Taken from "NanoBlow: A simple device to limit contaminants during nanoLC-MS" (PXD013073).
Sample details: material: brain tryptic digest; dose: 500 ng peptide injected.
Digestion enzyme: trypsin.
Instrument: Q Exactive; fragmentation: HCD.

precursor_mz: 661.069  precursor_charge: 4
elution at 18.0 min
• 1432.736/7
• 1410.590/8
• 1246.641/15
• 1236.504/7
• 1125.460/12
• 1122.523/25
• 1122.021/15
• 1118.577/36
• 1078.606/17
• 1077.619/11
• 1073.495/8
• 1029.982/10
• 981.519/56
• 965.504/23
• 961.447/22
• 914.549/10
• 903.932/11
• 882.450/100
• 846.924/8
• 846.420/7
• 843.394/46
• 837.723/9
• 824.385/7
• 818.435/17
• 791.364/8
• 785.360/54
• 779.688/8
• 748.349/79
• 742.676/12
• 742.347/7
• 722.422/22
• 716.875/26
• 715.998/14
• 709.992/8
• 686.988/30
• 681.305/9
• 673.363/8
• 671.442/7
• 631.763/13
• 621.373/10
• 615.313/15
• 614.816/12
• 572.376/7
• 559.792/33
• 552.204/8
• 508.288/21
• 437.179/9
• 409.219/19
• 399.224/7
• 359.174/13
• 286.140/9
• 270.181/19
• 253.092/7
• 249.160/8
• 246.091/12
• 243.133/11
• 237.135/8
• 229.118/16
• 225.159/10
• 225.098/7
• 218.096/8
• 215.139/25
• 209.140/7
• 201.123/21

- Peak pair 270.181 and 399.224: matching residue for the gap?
  gap=129.043; residue=glutamate (E); residue mass=129.043

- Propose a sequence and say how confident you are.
  LGVEPSHDDC(+57.02)VSVQHVC(+57.02)TIVSFR (prob. 0.99)

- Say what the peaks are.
  409.219,y3
508.288,y4
621.373,y5
722.422,y6
882.450,y7
981.519,y8
1118.577,y9
559.792,y9++
1246.641,y10
1432.736,y12
716.875,y12++
846.420,y14++
903.932,y15++
961.447,y16++
1029.982,y17++
686.988,y17+++
1073.495,y18++
715.998,y18+++
1122.021,y19++
748.349,y19+++
791.364,y20+++
824.385,y21+++
843.394,y22+++
270.181,b3
399.224,b4
614.816,y10-H2O++
615.313,y10-NH3++
201.123,internal-VE-CO
209.140,internal-HV-CO
215.139,internal-TI
225.098,internal-SH
229.118,internal-VE
237.135,internal-HV
253.092,internal-HD
286.140,internal-GVE
437.179,internal-PSHD
552.204,internal-PSHDD
846.924,y14++ 13C
1122.523,y19++ 13C